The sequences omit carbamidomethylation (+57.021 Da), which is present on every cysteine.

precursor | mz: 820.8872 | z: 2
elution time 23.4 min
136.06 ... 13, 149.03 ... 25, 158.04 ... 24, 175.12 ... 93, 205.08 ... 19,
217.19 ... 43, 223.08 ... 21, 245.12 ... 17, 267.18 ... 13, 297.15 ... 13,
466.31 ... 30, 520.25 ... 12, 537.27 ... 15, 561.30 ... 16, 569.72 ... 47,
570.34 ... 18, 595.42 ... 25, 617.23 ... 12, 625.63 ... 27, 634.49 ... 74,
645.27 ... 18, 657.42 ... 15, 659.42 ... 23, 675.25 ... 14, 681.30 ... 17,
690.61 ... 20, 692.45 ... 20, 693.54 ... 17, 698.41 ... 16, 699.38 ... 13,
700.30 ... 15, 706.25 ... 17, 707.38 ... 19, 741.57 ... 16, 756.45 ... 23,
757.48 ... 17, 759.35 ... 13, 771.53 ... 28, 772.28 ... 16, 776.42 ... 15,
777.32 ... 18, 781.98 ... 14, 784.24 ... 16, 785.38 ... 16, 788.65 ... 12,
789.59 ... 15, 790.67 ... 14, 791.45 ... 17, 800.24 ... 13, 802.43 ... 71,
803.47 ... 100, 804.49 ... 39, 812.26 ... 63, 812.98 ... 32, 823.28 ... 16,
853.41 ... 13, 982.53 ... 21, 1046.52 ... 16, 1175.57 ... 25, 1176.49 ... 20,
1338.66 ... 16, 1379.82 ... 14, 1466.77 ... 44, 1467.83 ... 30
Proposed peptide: MIEEREEEEYKR - almost certain, 99%
Share of listed intensity explained: 40%
Backbone bonds with an ion: 9 of 11
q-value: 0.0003
Residues the ladder does not order: M1-I2
Annotated peaks: 175.12: y1 | 634.49: y9^2 | 812.26: p-H2O^2 | 569.72: y8^2 | 1466.77: b11 | 217.19: a2 | 1467.83: b11 isotope | 466.31: y3 | 1175.57: b9 | 595.42: y4 | 659.42: b5 | 982.53: y7 | 1176.49: b9 isotope | 707.38: y5-NH3 | 245.12: b2 | 1338.66: b10 | 1046.52: b8 | 136.06: immonium Y | 853.41: y6

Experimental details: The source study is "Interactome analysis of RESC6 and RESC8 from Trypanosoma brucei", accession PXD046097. The biological material was derived from Trypanosoma brucei. The digesting enzyme was trypsin. The instrument in this experiment was Orbitrap Fusion Lumos; ions were fragmented by HCD. MS2 resolution: low (0.5 m/z tolerance).